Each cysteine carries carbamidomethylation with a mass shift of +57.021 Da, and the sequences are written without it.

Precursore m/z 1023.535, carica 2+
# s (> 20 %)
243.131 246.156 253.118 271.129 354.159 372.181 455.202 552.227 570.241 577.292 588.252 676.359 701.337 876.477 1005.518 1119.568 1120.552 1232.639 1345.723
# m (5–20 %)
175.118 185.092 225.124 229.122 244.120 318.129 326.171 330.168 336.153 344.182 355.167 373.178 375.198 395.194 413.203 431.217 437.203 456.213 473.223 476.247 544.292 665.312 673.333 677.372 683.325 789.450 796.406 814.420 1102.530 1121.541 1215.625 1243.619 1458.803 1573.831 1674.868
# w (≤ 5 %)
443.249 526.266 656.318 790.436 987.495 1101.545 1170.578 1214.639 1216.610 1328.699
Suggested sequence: [+42.0106]-DLTTDLLINESIVTTEAR [likely, 80%]
Interpreted peaks: 175.118: y1; 246.156: y2; 375.198: y3; 476.247: y4; 577.292: y5; 676.359: y6; 789.450: y7; 876.477: y8; 1005.518: y9; 1119.568: y10; 1232.639: y11; 1345.723: y12; 1458.803: y13; 1573.831: y14; 1674.868: y15; 271.129: b2; 372.181: b3; 473.223: b4; 588.252: b5; 701.337: b6; 814.420: b7; 1170.578: b10; 987.495: y9-H2O; 1101.545: y10-H2O; 1102.530: y10-NH3; 1214.639: y11-H2O; 1215.625: y11-NH3; 1328.699: y12-NH3; 253.118: b2-H2O; 570.241: b5-H2O; 683.325: b6-H2O; 796.406: b7-H2O; 243.131: a2; 344.182: a3; 318.129: TTD internal; 330.168: TDL internal; 443.249: TDLL internal

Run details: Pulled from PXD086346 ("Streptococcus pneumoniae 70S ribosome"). Species of origin: Streptococcus pneumoniae TIGR4. The sample: strain: TIGR4; material: purified 70S ribosome; genotype: wild type; extract: in-gel trypsin digest, three gel slices. The peptides come from proteins digested with trypsin. The instrument in this experiment was Q Exactive HF.